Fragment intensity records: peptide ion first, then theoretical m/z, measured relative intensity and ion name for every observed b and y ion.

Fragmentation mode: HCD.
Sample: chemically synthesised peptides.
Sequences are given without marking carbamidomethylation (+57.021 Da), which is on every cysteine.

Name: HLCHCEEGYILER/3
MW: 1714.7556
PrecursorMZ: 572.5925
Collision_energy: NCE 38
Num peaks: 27
175.119 77 y1+
251.150 50 b2+
265.668 1 y4++
274.624 27 b4++
304.162 22 y2+
354.639 49 b5++
411.181 31 b3+
417.246 68 y3+
419.160 40 b6++
483.681 21 b7++
512.192 41 b8++
530.330 68 y4+
548.240 47 b4+
593.724 5 b9++
653.298 15 y10++
693.393 27 y5+
708.270 6 b5+
750.414 100 y6+
789.856 2 y12++
837.313 4 b6+
879.457 58 y7+
966.356 2 b7+
1008.500 35 y8+
1023.377 9 b8+
1168.530 28 y9+
1186.440 5 b9+
1305.589 3 y10+

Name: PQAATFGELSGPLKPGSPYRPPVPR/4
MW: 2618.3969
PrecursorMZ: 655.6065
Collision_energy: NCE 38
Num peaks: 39
175.119 11 y1+
186.124 1 y3++
226.119 52 b2+
272.172 6 y2+
283.176 2 y5++
297.156 24 b3+
368.193 9 b4+
450.926 2 y12+++
468.293 2 y4+
469.241 4 b5+
491.285 3 y8++
520.972 1 y14+++
539.979 5 y15+++
563.312 6 y10++
565.346 17 y5+
568.990 7 y16+++
606.684 7 y17+++
611.838 100 y11++
616.309 3 b6+
649.699 2 y18+++
668.706 11 y19+++
673.330 4 b7+
675.886 15 y12++
717.729 7 y20+++
732.428 6 y13++
751.411 4 y21+++
775.090 2 y22+++
780.954 24 y14++
798.769 2 y23+++
802.373 6 b8+
809.465 29 y15++
852.981 43 y16++
909.523 17 y17++
974.044 5 y18++
981.563 2 y8+
1002.555 20 y19++
1076.089 6 y20++
1126.613 3 y21++
1222.669 8 y11+

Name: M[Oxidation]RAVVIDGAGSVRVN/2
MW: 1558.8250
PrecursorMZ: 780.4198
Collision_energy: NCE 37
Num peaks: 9
133.061 29 y1+
706.902 20 y14++
759.411 100 y8+
801.429 20 b7+
874.438 22 y9+
987.522 12 y10+
1086.590 25 y11+
1185.659 19 y12+
1256.696 16 y13+

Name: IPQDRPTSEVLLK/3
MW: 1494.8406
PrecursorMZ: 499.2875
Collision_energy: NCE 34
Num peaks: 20
147.113 50 y1+
211.144 4 b2+
260.197 36 y2+
373.281 10 y3+
472.349 7 y4+
512.757 6 b9++
521.816 11 y9++
562.291 22 b10++
579.330 30 y10++
601.392 1 y5+
618.833 3 b11++
643.359 79 y11++
688.424 3 y6+
691.886 100 y12++
789.472 1 y7+
886.524 3 y8+
1024.506 4 b9+
1123.574 43 b10+
1157.652 1 y10+
1236.658 14 b11+

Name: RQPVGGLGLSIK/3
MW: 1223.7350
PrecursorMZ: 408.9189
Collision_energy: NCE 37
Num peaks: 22
143.087 1 b2++
147.113 13 y1+
191.614 2 b3++
241.148 1 b4++
260.197 7 y2+
269.658 1 b5++
285.167 100 b2+
315.713 1 y6++
347.229 14 y3+
382.220 1 b3+
383.222 1 b8++
460.313 3 y4+
481.288 4 b4+
517.334 22 y5+
538.310 5 b5+
595.331 21 b6+
630.419 2 y6+
687.440 2 y7+
708.415 1 b7+
744.461 10 y8+
765.437 1 b8+
843.530 1 y9+

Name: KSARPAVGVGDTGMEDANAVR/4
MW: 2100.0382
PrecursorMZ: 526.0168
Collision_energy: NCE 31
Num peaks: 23
175.119 29 y1+
216.134 4 b2+
274.187 10 y2+
287.171 3 b3+
345.224 13 y3+
384.230 5 b8++
387.691 4 y7++
433.764 14 b9++
453.211 3 y8++
459.267 36 y4+
462.275 13 b10++
519.788 25 b11++
530.305 36 y5+
570.312 16 b12++
598.823 100 b13++
645.331 74 y6+
664.343 30 b14++
696.315 5 y14++
728.864 5 b15++
774.374 49 y7+
786.378 11 b16++
905.415 5 y8+
1196.638 3 b13+

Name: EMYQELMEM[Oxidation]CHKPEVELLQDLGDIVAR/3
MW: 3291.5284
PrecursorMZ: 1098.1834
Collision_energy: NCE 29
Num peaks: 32
175.119 18 y1+
246.156 9 y2+
261.090 54 b2+
345.224 10 y3+
424.154 15 b3+
458.309 48 y4+
552.212 24 b4+
573.336 13 y5+
630.357 45 y6+
681.255 35 b5+
743.441 73 y7+
794.339 24 b6+
833.954 25 y15++
858.468 60 y8+
898.002 30 y16++
925.379 10 b7+
926.872 6 b14++
976.406 7 b15++
986.527 100 y9+
1046.546 12 y18++
1097.470 14 b17++
1120.064 18 y19++
1154.012 9 b18++
1184.585 26 y20++
1212.695 30 y11+
1250.106 37 y21++
1306.648 27 y22++
1341.737 26 y12+
1371.169 24 y23++
1440.806 9 y13+
1626.642 9 b12+
1666.901 47 y15+

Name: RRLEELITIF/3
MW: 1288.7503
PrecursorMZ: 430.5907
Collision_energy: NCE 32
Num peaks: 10
166.086 100 y1+
278.172 10 b4++
279.170 8 y2+
342.693 64 b5++
399.235 55 b6++
455.777 60 b7++
493.302 7 y4+
506.301 56 b8++
562.843 11 b9++
797.463 13 b6+

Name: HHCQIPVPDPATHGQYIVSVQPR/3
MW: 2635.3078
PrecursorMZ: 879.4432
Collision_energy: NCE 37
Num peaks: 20
175.119 19 y1+
272.172 24 y2+
275.125 73 b2+
400.230 23 y3+
435.156 13 b3+
563.214 24 b4+
586.331 26 y5+
642.346 27 y11++
676.298 56 b5+
685.399 39 y6+
776.915 71 y14++
798.483 25 y7+
872.420 28 b7+
882.955 30 y16++
961.547 38 y8+
976.465 38 b17++
1089.605 18 y9+
1146.627 100 y10+
1283.686 29 y11+
1552.823 23 y14+

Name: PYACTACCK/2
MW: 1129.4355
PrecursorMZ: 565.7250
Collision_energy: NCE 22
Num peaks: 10
147.113 6 y1+
261.123 55 b2+
307.143 4 y2+
332.160 20 b3+
492.191 8 b4+
538.211 8 y4+
639.259 16 y5+
799.290 22 y6+
870.327 100 y7+
1033.390 35 y8+

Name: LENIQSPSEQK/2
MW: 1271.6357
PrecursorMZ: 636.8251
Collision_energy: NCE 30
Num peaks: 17
147.113 7 y1+
243.134 65 b2+
275.171 15 y2+
357.177 86 b3+
402.198 1 y7++
404.214 4 y3+
470.261 18 b4+
491.246 7 y4+
515.762 1 y9++
588.299 68 y5+
598.320 3 b5+
675.331 100 y6+
685.352 3 b6+
803.389 82 y7+
916.473 31 y8+
1030.516 68 y9+
1159.559 9 y10+

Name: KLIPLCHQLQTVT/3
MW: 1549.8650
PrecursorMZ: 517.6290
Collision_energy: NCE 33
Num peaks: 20
110.071 10 H immonium
120.066 100 y1+
219.134 8 y2+
242.186 9 b2+
320.182 1 y3+
355.270 50 b3+
431.752 3 b7++
452.323 5 b4+
495.781 35 b8++
552.323 36 b9++
565.407 2 b5+
616.353 34 b10++
666.876 20 b11++
689.383 1 y6+
711.892 3 y12++
716.411 4 b12++
725.438 2 b6+
862.497 5 b7+
990.555 4 b8+
1103.639 3 b9+

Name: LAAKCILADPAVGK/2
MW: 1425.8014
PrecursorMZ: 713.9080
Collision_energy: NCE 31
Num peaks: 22
147.113 18 y1+
185.128 12 b2+
204.134 32 y2+
256.166 5 b3+
303.203 19 y3+
374.240 4 y4+
384.261 4 b4+
471.293 100 y5+
478.765 5 b9++
527.292 4 b10++
544.291 16 b5+
586.320 24 y6+
586.329 24 y11++
657.357 40 y7+
657.366 40 y13++
657.375 40 b6+
770.441 37 y8+
770.459 37 b7+
883.525 20 y9+
956.523 27 b9+
1043.555 37 y10+
1124.613 13 b11+